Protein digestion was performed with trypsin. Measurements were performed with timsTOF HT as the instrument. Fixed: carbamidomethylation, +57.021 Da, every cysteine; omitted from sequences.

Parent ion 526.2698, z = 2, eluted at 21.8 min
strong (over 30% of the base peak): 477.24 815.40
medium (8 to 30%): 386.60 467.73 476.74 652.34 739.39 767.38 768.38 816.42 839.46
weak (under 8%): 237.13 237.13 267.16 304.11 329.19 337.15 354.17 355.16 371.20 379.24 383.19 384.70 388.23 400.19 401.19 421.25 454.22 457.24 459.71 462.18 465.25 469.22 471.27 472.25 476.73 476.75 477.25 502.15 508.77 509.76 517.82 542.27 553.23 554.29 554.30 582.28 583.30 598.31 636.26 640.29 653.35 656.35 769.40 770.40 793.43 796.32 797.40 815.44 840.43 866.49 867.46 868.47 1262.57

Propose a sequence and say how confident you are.
VHYTYNVR [95%]

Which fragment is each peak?
b2 (237.13), y3 (388.23), b3 (400.19), y7-H2O 2+ (467.73), y7 2+ (476.74), y5 (652.34), y6-H2O (797.40), y6 (815.40)

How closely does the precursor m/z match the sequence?
The mass error is +0.4 ppm, as the calculated m/z is 526.2696.

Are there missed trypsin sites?
Missed sites: 0.